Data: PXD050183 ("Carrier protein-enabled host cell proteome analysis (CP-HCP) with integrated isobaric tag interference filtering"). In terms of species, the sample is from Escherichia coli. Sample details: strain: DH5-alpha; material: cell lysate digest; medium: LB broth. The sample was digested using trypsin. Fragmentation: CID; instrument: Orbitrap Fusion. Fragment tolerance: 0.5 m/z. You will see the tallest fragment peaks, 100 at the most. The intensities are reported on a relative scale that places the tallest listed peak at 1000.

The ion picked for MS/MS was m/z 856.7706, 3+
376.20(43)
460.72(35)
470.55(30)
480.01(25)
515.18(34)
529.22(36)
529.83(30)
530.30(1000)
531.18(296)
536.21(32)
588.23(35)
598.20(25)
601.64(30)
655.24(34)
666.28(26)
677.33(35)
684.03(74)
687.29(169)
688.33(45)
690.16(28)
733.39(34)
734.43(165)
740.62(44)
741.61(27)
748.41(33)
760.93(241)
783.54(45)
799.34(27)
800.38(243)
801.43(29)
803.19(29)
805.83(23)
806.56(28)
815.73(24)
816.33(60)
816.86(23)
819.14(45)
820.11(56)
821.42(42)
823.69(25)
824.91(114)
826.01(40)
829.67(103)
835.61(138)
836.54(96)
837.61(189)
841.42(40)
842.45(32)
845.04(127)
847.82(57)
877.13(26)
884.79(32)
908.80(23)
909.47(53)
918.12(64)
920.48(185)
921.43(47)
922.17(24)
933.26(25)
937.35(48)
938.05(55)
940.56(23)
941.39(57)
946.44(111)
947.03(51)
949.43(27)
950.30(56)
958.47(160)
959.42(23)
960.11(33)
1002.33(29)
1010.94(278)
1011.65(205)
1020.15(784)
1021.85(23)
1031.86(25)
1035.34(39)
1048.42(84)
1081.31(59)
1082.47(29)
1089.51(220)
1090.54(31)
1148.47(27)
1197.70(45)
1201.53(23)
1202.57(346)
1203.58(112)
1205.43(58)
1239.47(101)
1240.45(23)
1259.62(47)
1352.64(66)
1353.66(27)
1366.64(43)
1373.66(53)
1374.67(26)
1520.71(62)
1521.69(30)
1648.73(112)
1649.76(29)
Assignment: [TMT6plex]-DNEVLGTMIGNFQGEGM[Oxidation]PGK[TMT6plex]
Conf.: 0.99
Theoretical neutral mass: 2567.2766 Da
Matched intensity: 63%
From protein: Uronate isomerase (uxaC, P0A8G3)
Protein positions: 355-374
Species: Escherichia coli
Residues the ladder does not order: D1-E3, G6-T7, G14-E15, P18-G19
Peak annotations: 376.20 y1; 530.30 y3; 531.18 y3 isotope; 588.23 b3; 655.24 y10^2+; 677.33 y4; 687.29 b4; 688.33 b4 isotope; 734.43 y5; 760.93 b12^2+; 800.38 b5; 801.43 b5 isotope; 805.83 y13^2+; 824.91 b13^2+; 920.48 y7; 921.43 y7 isotope; 946.44 b16^2+; 958.47 b7; 959.42 b7 isotope; 1010.94 b17-H2O^2+; 1020.15 b17^2+; 1048.42 y8; 1089.51 b8; 1090.54 b8 isotope; 1202.57 b9; 1203.58 b9 isotope; 1259.62 b10; 1366.64 y11; 1373.66 b11; 1374.67 b11 isotope; 1520.71 b12; 1521.69 b12 isotope; 1648.73 b13; 1649.76 b13 isotope